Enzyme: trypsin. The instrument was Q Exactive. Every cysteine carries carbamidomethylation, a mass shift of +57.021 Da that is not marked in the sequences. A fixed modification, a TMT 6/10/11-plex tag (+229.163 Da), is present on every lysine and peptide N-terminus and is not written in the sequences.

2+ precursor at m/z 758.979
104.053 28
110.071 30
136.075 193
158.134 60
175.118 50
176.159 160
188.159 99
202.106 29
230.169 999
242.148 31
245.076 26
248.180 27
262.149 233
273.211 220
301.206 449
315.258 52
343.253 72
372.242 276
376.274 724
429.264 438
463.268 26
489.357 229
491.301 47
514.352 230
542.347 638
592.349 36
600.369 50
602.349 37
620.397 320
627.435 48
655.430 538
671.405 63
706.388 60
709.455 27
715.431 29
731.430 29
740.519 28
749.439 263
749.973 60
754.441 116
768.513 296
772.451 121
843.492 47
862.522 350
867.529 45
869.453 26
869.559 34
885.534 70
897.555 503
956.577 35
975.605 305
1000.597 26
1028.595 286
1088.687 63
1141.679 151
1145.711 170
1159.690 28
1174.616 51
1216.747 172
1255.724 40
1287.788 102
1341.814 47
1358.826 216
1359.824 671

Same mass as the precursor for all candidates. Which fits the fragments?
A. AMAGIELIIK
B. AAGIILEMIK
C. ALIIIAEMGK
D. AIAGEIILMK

AAGIILEMIK, choice B. For the b and y ions, the match counts are 6 for A, 18 for B, 4 for C and 9 for D.

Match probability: 0.99
Fragment ions:
ion	m/z
imm(M)	104.053
intact tag	230.169
int. AGI	242.148
a1	273.211
b1	301.206
b2	372.242
y1	376.274
b3	429.264
y2	489.357
a4	514.352
b4	542.347
y9-NH3(2+)	600.369
y3	620.397
a5	627.435
b5	655.430
y4-H2O	731.430
a6	740.519
y4	749.439
p-H2O(2+)	749.973
b6	768.513
y5	862.522
a7	869.559
b7	897.555
y6	975.605
a8	1000.597
b8	1028.595
y7	1088.687
b9	1141.679
y8	1145.711
y9	1216.747